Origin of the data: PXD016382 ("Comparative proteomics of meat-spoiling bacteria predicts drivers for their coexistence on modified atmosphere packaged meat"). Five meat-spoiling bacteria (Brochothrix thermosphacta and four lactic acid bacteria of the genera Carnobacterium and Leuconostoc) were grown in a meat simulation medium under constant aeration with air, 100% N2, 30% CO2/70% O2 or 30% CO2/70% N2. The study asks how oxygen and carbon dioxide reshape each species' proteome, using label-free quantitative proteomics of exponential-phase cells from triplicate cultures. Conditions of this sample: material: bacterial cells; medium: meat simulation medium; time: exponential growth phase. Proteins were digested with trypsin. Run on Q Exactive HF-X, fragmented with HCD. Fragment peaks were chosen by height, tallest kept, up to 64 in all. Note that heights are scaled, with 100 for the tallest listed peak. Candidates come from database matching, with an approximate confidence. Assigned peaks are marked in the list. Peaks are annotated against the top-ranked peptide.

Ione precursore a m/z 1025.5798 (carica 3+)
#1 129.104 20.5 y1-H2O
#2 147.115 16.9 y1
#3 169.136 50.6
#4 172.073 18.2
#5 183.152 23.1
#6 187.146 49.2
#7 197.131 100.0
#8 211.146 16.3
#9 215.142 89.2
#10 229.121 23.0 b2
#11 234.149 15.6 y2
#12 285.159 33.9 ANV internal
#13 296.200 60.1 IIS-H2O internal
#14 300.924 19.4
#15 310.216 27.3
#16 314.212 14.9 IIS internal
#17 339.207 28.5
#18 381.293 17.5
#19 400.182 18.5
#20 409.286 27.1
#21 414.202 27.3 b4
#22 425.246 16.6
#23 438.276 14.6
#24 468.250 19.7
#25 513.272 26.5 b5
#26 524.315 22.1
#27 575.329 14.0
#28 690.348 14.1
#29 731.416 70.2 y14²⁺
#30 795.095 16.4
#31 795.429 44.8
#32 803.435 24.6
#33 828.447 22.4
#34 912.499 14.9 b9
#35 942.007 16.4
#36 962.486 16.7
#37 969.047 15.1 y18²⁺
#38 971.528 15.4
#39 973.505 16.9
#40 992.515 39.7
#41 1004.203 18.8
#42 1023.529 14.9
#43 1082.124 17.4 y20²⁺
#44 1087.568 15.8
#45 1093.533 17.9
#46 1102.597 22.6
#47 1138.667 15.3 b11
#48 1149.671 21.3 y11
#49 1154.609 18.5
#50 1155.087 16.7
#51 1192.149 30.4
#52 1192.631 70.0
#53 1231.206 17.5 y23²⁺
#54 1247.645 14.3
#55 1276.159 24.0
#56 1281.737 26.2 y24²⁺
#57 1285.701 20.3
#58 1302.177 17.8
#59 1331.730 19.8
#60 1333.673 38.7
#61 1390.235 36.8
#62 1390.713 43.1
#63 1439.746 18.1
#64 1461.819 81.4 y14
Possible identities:
* LDANVTGQLLINTFIPNTPLHDGAVIISK: 0.90
Mods: none | Molecular formula: C139H228N36O42 | Calculated monoisotopic mass: 3073.6812 Da | Intensity explained: 29% | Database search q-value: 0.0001 | Stretches of unproven order: L1-D2, A3-N4, G7-L9, N12-I15, P16-T18, P19-I27